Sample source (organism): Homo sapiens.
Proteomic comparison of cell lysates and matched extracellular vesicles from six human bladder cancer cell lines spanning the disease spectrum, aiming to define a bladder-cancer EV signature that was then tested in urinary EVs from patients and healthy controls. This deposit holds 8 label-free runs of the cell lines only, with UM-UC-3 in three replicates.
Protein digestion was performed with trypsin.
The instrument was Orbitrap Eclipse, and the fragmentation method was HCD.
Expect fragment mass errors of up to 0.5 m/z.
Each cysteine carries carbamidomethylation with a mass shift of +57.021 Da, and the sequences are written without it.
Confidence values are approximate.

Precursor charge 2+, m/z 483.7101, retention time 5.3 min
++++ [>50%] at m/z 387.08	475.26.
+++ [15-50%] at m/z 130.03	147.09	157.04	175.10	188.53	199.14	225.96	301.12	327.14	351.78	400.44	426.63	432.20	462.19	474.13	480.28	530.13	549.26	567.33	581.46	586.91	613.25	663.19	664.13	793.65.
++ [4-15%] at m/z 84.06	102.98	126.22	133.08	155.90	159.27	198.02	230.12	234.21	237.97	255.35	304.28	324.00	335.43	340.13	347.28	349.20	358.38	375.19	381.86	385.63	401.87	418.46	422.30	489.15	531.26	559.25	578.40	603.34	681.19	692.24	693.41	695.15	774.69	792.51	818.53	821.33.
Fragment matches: 147.09: a(2); 157.04: b(2)-H2O or y(1)-H2O; 175.10: y(1) or b(2); 304.28: y(2) or b(3); 375.19: y(3); 462.19: y(4); 549.26: y(5); 663.19: b(7) or y(6)
Best hit: SSENSSAER
Assignment confidence: confident
Modifications: none
Formula: C35H59N13O19
Monoisotopic mass: 965.4050 Da
Explained intensity: 15%
Bond coverage: 3 of 8
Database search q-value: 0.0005
Protein match: Transcription factor 7-like 2 (TCF7L2, Q9NQB0)
Order taken from the database: S1-N4, A7-R9